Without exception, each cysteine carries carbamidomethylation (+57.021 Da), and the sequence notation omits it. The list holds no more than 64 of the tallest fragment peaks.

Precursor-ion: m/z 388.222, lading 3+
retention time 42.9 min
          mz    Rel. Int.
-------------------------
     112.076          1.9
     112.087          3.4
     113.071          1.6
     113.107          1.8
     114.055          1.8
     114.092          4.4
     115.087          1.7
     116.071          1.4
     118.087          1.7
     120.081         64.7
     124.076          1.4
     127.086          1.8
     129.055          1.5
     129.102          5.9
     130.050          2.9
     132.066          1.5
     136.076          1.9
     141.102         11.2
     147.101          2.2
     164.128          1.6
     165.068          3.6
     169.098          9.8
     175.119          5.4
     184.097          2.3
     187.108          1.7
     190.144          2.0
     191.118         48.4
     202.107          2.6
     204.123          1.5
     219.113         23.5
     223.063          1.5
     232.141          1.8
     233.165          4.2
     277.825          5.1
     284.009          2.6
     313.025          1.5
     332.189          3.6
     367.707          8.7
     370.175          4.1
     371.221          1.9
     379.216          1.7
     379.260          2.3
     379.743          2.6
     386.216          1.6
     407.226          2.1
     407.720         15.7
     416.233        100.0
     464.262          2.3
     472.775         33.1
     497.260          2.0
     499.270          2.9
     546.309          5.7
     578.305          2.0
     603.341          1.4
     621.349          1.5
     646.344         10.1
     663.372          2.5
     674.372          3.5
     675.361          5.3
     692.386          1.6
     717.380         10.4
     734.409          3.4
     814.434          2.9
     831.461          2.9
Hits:
#1 AFLPAFQRGR (firm, 99%)
Modified residues: none
Share of listed intensity explained: 80%
Backbone bonds with an ion: 7 of 9
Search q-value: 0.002
Protein: Vacuolar protein sorting-associated protein 37D (VPS37D, Q86XT2)
Order not shown by the fragments: F6-R8
Peak annotations: 175.12 -> y1; 232.14 -> y2; 663.37 -> y5; 332.19 -> y5++; 734.41 -> y6; 367.71 -> y6++; 831.46 -> y7; 416.23 -> y7++; 277.83 -> y7+++; 472.78 -> y8++; 546.31 -> y9++; 219.11 -> b2; 371.22 -> y3-NH3; 499.27 -> y4-NH3; 646.34 -> y5-NH3; 717.38 -> y6-NH3; 814.43 -> y7-NH3; 407.72 -> y7-NH3++; 464.26 -> y8-NH3++; 191.12 -> a2; 141.10 -> internal-PA-CO; 169.10 -> internal-PA; 112.09 -> immonium R-NH3; 120.08 -> immonium F

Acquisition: Origin (species): Homo sapiens. Sample conditions: strain: BT245; material: cells; genotype: H3K27M mutant (parental); health: diffuse midline glioma, H3K27-altered; treatment: untreated; medium: tumour stem medium; extract: HLA class I immunoprecipitation (W6/32). Peptides analyzed as is, no protease digest. Instrument: Orbitrap Exploris 480 (fragmentation by HCD).